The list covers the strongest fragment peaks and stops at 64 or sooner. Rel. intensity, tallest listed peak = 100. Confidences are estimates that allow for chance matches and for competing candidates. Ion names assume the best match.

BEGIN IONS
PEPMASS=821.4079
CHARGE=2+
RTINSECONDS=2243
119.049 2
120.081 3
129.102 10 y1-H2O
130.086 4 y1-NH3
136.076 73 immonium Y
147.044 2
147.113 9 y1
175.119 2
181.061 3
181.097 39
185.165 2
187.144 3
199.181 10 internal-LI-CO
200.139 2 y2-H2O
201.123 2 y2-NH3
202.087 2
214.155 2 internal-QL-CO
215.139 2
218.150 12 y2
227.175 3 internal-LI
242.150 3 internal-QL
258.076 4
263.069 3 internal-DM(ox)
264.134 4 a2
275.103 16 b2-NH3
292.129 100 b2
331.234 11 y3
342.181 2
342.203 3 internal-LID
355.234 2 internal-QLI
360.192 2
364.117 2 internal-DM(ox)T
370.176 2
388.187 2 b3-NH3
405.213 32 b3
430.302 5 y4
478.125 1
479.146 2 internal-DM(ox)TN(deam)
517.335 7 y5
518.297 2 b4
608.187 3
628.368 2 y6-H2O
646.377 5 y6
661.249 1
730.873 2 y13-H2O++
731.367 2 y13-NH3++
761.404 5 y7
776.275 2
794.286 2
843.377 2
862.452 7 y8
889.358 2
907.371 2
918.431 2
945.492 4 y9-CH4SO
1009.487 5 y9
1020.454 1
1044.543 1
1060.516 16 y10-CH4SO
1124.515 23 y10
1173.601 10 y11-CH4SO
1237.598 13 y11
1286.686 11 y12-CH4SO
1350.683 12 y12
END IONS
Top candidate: YQLIDM(ox)TN(deam)ESVLAK
Confidence: near certain
Monoisotopic mass: 1640.7967 Da
Mass error: +2.7 ppm
Backbone bonds with an ion: 12 of 13
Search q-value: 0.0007
Source protein: Acetate kinase (ackA, O52594)
Measured neutral mass: 1640.801 Da
Order not shown by the fragments: Y1-Q2

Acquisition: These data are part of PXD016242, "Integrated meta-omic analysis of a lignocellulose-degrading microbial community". The sample: organism: SEM1b microbial consortium (Ruminiclostridium thermocellum, Coprothermobacter proteolyticus, Methanothermobacter thermautotrophicus and others); material: cells from culture; medium: spruce cellulose medium; time: 23 h. Digestion was done with trypsin. Which instrument and fragmentation? Q Exactive and HCD.